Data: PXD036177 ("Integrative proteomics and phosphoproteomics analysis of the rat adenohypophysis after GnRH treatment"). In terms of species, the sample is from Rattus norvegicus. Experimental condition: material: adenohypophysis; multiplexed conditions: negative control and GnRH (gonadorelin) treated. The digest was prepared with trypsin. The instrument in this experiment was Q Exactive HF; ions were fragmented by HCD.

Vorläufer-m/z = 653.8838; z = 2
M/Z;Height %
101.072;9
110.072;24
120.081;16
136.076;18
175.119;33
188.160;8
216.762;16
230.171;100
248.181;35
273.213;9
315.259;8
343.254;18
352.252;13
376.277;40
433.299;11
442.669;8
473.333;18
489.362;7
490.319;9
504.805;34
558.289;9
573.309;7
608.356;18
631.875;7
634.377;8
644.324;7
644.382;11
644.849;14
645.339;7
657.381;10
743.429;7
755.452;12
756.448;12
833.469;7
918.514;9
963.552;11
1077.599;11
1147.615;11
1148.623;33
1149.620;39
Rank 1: [TMT6plex]-PVTVEYITR
Confidence: 65%
Other contenders: [TMT6plex]-SGVDREGK[TMT6plex] picked at isotope +1 - 10%
Annotated peaks, assuming the first: 136.076 Y immonium; 175.119 y_1; 230.171 intact tag; 755.452 b_5; 918.514 b_6